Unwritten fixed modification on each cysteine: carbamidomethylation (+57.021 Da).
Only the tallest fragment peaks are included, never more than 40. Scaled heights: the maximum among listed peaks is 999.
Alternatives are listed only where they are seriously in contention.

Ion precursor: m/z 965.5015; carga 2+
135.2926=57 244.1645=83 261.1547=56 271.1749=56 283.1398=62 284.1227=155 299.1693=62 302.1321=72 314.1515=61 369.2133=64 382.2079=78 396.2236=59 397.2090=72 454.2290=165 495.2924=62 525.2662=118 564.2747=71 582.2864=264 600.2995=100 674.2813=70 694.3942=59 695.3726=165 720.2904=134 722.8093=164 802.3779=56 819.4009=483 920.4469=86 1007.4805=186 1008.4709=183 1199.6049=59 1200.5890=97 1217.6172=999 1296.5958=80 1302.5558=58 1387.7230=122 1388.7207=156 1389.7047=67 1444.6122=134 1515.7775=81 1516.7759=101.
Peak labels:
| m/z | ion |
|---|---|
| 261.1547 | y2+ |
| 819.4009 | y7+ |
| 920.4469 | y8+ |
| 1007.4805 | y9+ |
| 1217.6172 | y11+ |
| 1387.7230 | y13+ |
| 1515.7775 | y15+ |
| 302.1321 | b3+ |
| 600.2995 | b7+ |
| 802.3779 | y7-NH3+ |
| 1199.6049 | y11-H2O+ |
| 1200.5890 | y11-NH3+ |
| 284.1227 | b3-H2O+ |
| 397.2090 | b4-H2O+ |
| 454.2290 | b5-H2O+ |
| 525.2662 | b6-H2O+ |
| 582.2864 | b7-H2O+ |
| 695.3726 | b8-H2O+ |
| 299.1693 | internal LGAG |
| 1388.7207 | y13+ iso1 |
| 1516.7759 | y15+ iso1 |
Interpretation: Q[+0.9840]ATLGAGLPISTPCTTVNK
Estimated confidence: 85%
Next best: QATLGAGLPISTPCTTVNK picked at isotope +1 (confidence 10%)
Either deamidation, or the instrument picked a heavier isotope.
Elemental formula: C82H140N22O29S | Theoretical neutral mass: 1928.9877 Da | Intensity explained: 70% | Bonds covered: 9 of 18 | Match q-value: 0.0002 | Protein match: Acetyl-CoA acetyltransferase, mitochondrial (Acat1, Q8QZT1) | Residues: 103-121 | Protein's organism: Mus musculus | Residues whose order the peaks leave open: Q1-T3, G5-A6, P9-I10, P13-V17, N18-K19

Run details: Sample origin: Mus musculus. Recorded for this sample: genotype: wild type. The digesting enzyme was trypsin. Mass spectrometer: Q Exactive Plus. Fragmentation method: HCD.